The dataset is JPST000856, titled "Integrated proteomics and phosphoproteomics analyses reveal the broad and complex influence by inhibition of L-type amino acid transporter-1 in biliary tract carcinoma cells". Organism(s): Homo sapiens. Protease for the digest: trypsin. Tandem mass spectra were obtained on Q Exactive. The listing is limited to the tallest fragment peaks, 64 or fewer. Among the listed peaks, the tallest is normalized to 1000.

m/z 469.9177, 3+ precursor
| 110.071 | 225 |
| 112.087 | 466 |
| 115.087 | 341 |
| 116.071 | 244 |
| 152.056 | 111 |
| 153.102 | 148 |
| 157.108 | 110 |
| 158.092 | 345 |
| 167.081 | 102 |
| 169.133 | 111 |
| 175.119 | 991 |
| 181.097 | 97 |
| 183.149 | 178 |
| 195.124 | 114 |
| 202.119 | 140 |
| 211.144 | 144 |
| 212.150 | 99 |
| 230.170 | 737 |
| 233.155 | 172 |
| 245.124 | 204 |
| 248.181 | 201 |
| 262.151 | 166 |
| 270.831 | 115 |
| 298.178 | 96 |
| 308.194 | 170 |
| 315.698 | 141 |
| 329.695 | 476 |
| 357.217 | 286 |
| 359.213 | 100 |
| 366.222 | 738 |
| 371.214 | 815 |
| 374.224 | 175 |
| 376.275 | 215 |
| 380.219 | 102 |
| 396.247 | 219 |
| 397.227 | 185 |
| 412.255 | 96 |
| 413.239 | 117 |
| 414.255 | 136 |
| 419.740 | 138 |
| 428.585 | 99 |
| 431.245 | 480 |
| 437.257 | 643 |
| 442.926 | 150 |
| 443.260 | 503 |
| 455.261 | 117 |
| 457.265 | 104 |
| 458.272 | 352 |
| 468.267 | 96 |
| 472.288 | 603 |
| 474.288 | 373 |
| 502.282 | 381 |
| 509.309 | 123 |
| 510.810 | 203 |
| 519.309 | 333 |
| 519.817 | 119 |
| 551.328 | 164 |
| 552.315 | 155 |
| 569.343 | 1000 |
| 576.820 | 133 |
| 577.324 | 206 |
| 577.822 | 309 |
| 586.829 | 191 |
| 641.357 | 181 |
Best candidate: (+229.16)-GSGART(+79.97)PPLSR (prob. 0.99)
Elemental formula: C53[13C]4H100N18[15N]O20P
Calculated monoisotopic mass: 1406.7234 Da
Mass error: +5.6 ppm
Protein match: TSC22 domain family protein 4 (TSC22D4, Q9Y3Q8)
Protein's organism: Homo sapiens
Measured neutral mass: 1406.731 Da
Cleavage: one end was not made by the enzyme
Residues whose order the peaks leave open: G1-S2, P8-L9
Fragment assignments:
m/z 112.087: immonium R-NH3
m/z 157.108: y1-H2O
m/z 158.092: y1-NH3
m/z 175.119: y1
m/z 183.149: int. PL-CO
m/z 211.144: int. PL
m/z 230.170: whole tag
m/z 245.124: y2-NH3
m/z 262.151: y2
m/z 298.178: int. PLS
m/z 308.194: int. PPL
m/z 329.695: b5(2+)
m/z 371.214: b6-H3PO4(2+)
m/z 374.224: b2
m/z 413.239: b3-H2O
m/z 419.740: b7-H3PO4(2+)
m/z 431.245: b3
m/z 437.257: p-H3PO4(3+)
m/z 455.261: y4-NH3
m/z 468.267: b8-H3PO4(2+)
m/z 472.288: y4
m/z 474.288: a4
m/z 502.282: b4
m/z 551.328: y5-H2O
m/z 552.315: y5-NH3
m/z 569.343: y5
m/z 641.357: b5-NH3